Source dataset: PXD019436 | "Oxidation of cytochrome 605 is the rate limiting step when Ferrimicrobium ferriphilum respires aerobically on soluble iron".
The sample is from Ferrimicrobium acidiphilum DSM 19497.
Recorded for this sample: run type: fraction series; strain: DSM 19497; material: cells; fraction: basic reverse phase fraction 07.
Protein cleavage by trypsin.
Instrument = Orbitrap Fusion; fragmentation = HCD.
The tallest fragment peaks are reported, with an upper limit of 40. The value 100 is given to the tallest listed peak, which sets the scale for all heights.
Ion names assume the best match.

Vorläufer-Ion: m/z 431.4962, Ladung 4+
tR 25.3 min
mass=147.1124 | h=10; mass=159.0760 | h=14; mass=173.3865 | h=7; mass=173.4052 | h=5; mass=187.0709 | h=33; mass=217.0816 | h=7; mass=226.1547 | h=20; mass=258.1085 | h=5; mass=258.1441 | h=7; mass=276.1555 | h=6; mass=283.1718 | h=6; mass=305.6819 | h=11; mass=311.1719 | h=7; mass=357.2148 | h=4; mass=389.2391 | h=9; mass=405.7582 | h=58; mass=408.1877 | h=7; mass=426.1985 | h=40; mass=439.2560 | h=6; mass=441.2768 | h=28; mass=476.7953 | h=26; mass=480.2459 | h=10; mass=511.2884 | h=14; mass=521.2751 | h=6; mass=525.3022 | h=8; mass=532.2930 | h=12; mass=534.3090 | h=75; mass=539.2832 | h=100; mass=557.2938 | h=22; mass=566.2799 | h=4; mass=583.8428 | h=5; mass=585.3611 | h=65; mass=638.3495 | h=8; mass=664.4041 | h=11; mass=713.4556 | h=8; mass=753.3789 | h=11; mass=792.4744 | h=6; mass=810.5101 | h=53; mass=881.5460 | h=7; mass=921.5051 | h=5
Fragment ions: y1 +K 147.11, y2 +E 276.16, y3 +L 389.24, y5 +PV 585.36, y6 +K 713.46, y7 +P 810.51, y7²⁺ 405.76, y8 +A 881.55, y8²⁺ 441.28, y9²⁺ +A 476.80, y10²⁺ +D 534.31, y11²⁺ +V 583.84, b5 557.29, y2-H2O 258.14, y10-H2O²⁺ 525.30, b3-H2O 311.17, b4-H2O 426.20, b5-H2O 539.28, b6-H2O 638.35, b7-H2O 753.38, internal DA-CO 159.08, internal DA 187.07, internal PK 226.15, internal DAA 258.11, internal KDL 357.21, internal PVLE 439.26, internal PKPVLE 664.40
Proposed peptide: EAKDLVDAAPKPVLEK (99%)
Elemental formula: C77H131N19O25; Calculated monoisotopic mass: 1721.9564 Da; Precursor error: -0.4 ppm; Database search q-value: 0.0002; From protein: Large ribosomal subunit protein bL12 (rplL, A0A0D8FXJ3); Location: 92-107; Organism: Ferrimicrobium acidiphilum